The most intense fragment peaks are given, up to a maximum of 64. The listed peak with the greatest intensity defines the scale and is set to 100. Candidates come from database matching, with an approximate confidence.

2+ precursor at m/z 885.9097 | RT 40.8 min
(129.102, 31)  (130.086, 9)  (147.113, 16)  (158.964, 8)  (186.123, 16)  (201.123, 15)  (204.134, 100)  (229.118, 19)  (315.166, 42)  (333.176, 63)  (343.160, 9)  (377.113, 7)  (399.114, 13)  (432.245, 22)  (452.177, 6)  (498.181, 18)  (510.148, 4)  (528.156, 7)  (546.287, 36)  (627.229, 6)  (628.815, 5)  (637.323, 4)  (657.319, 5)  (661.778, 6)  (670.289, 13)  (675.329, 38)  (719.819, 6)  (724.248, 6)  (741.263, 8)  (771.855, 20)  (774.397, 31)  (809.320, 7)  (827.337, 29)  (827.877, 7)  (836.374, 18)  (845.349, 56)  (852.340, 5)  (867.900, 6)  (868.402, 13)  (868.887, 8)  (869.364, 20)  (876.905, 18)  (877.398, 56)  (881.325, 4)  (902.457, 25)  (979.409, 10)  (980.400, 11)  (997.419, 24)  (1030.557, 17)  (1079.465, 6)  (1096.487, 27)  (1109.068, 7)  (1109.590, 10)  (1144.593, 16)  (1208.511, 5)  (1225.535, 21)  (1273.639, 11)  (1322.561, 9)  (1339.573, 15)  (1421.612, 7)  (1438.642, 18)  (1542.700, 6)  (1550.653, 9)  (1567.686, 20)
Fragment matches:
204.13  y2
333.18  y3
877.40  prec-NH3++
315.17  y3-H2O
675.33  y6
546.29  y5
129.10  y1-H2O
774.40  y7
1096.49  b10
902.46  y8
997.42  b9
432.25  y4
1225.54  b11
771.86  y14++
1567.69  b14
869.36  b8
229.12  b2
876.91  prec-H2O++
836.37  y15++
1438.64  b13
498.18  b5
1030.56  y9
147.11  y1
1144.59  y10
186.12  y2-H2O
1339.57  b12
201.12  a2
670.29  b12++
399.11  int. EN(-nh3)GD
1273.64  y11
980.40  b9-NH3
979.41  b9-H2O
343.16  int. VEN
130.09  y1-NH3
1550.65  b14-NH3
741.26  b7
1421.61  b13-NH3
719.82  b13++
627.23  b6
1542.70  y14
661.78  b12-NH3++
1079.47  b10-NH3
852.34  b8-NH3
1208.51  b11-NH3
657.32  y6-H2O
628.82  y11-NH3++
637.32  y11++
Sequences that fit:
#1 VEN(-nh3)GDENKQVENVEGK - 0.40
Measured neutral mass: 1769.805 Da

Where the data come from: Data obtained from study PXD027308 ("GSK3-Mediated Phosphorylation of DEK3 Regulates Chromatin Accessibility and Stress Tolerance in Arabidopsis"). Source species: Arabidopsis thaliana. Protease for the digest: trypsin. Acquisition: HCD on Q Exactive.